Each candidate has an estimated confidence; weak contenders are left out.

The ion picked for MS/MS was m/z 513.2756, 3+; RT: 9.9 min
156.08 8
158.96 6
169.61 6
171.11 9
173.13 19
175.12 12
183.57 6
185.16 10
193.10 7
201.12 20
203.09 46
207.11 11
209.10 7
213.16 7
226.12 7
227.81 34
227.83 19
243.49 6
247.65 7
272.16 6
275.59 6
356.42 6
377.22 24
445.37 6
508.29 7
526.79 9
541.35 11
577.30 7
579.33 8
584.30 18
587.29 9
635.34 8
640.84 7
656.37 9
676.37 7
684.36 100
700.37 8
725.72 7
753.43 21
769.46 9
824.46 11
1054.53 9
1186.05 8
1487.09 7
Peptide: AVSIDRGYPAYLGR
Assignment confidence: 99%
Next best: none found
Formula: C69H108N20O20
Monoisotopic mass: 1536.8049 Da
Matched intensity: 31%
Cleavages seen: 8 of 13
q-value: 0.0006
Order not fixed by the main ion series: A1-V2, R6-Y8, Y11-G13
Ions assigned:
ion	m/z
y1	175.12
y4	508.29
y5	579.33
y6	676.37
y9++	526.79
y10++	584.30
y11++	640.84
y12++	684.36
b2	171.11

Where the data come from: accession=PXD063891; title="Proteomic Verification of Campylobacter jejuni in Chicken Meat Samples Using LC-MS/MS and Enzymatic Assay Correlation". Experimental condition: material: bacterial colonies isolated from retail chicken meat; medium: selective agar, microaerobic, 37 °C; extract: whole-cell lysate, in-gel trypsin digest. enzyme=trypsin. Measurements were performed with Orbitrap Exploris 240 as the instrument.